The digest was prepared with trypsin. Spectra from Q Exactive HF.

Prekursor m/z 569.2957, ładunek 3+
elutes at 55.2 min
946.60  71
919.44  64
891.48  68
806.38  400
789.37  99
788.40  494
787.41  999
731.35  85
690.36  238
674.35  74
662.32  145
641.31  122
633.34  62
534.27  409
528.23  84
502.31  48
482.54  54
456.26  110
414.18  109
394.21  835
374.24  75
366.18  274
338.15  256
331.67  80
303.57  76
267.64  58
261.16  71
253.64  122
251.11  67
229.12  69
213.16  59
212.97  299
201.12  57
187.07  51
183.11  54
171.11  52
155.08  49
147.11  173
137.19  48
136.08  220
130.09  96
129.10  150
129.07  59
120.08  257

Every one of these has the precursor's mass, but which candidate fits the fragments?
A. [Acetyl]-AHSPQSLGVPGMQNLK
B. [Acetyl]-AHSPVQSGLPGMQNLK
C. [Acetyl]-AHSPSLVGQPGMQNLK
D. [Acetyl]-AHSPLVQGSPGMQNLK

B, that is, [Acetyl]-AHSPVQSGLPGMQNLK. For the b and y ions, the match counts are 8 for A, 13 for B, 8 for C and 8 for D.

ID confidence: confident, 99%
Assignments: [(129.10, "y_1-H2O"), (130.09, "y_1-NH3"), (147.11, "y_1"), (155.08, "internal PG"), (171.11, "internal GL"), (251.11, "b_2"), (267.64, "b_5^2"), (331.67, "b_6^2"), (338.15, "b_3"), (366.18, "b_7-H2O^2"), (374.24, "y_3"), (394.21, "y_7^2"), (414.18, "internal PGMQ"), (534.27, "b_5"), (633.34, "y_5"), (641.31, "internal PGMQNL"), (662.32, "b_6"), (690.36, "y_6"), (731.35, "b_7-H2O"), (787.41, "y_7"), (788.40, "y_15-NH3^2"), (806.38, "b_8")]